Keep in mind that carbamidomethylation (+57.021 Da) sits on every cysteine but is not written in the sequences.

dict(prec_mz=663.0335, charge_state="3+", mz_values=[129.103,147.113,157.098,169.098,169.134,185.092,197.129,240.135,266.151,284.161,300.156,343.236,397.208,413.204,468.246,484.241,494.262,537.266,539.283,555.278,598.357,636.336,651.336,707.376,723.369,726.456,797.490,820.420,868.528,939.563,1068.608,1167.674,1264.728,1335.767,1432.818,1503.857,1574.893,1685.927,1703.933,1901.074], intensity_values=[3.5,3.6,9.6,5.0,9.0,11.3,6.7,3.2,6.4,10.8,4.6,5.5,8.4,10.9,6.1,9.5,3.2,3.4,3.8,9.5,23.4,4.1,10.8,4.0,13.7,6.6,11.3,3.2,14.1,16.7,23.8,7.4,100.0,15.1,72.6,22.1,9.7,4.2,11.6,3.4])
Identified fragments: y1 +K 147.11; y3 +PV 343.24; y6 +PAS 598.36; y7 +K 726.46; y8 +A 797.49; y9 +A 868.53; y10 +A 939.56; y11 +E 1068.61; y12 +V 1167.67; y13 +P 1264.73; y14 +A 1335.77; y15 +P 1432.82; y16 +A 1503.86; y17 +A 1574.89; y18 +E 1703.93; b2 +SP 185.09; b3 +V 284.16; b4 +E 413.20; b5 +A 484.24; b6 +A 555.28; b8 +PA 723.37; b9 +P 820.42; y1-18 129.10; y18-18 1685.93; b3-18 266.15; b6-18 537.27; a2 157.10; internal-AP 169.10; internal-PV-28 169.13; internal-PV 197.13; internal-AAP 240.14; internal-VEA 300.16; internal-PVEA 397.21; internal-PVEAA 468.25; internal-PAPVE 494.26; internal-PVEAAA 539.28
Candidate: SPVEAAPAPVEAAAKPASPVK, 99%
Intensity explained: 96%
Backbone bonds with an ion: 16 of 20
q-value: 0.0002
Organism: Trichoplusia ni

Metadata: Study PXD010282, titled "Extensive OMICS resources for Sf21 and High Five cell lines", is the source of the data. The study's record names Spodoptera frugiperda and Trichoplusia ni. Sample details: strain: High Five; material: cells; extract: tryptic peptides, high pH reversed-phase prefractionated; method: MaxQuant Andromeda peak list, HCD FTMS. Peptides were generated by digestion with trypsin. Fragments with a clear isotope pattern were recalculated as singly charged ions.